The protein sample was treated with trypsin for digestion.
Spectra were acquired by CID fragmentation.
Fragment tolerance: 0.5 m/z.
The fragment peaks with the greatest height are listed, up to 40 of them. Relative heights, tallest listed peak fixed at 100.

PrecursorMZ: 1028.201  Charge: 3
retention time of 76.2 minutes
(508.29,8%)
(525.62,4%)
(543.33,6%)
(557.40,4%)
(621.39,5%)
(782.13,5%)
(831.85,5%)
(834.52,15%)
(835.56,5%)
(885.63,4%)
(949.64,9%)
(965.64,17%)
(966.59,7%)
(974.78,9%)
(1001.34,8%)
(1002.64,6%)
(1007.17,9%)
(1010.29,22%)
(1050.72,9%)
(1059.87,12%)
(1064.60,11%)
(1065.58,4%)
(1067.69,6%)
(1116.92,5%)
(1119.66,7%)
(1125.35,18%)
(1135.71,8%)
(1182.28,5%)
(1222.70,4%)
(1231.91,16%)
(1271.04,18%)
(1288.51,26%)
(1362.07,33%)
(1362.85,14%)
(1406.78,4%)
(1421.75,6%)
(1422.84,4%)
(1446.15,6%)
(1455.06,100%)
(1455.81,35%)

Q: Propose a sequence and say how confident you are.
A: KDLGEPPLVTPSSQIVGTQAVMNVLM(ox)GER, 0.99

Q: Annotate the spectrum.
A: b(28)++ = 1455.06, b(26)++ = 1362.07, b(25)++ = 1288.51, b(20)++ = 1010.29, y(24)++ = 1271.04, b(22)++ = 1125.35, y(8) = 965.64, b(24)++ = 1231.91, y(7) = 834.52, b(21)++ = 1059.87, y(9) = 1064.60, b(9) = 949.64, b(10) = 1050.72, b(19)++ = 974.78, y(4) = 508.29, b(20)-H2O++ = 1001.34, y(10) = 1135.71, y(8) isotope = 966.59, y(13) = 1421.75, y(20)++ = 1067.69, b(5) = 543.33, y(5) = 621.39, b(23)++ = 1182.28, y(7) isotope = 835.56, b(15)++ = 782.13, b(16)++ = 831.85, y(13) isotope = 1422.84, y(9) isotope = 1065.58

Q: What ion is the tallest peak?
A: m/z 1455.06 is identified as b(28)++, representing the first 28 residues (KDLGEPPLVTPSSQIVGTQAVMNVLMGE), charge 2+.

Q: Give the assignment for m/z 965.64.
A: The ion observed at m/z 965.64 is y(8). It represents the last 8 residues (MNVLMGER), charge 1+.

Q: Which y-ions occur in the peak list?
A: y4, y5, y7, y8, y9, y10, y13, y20 and y24.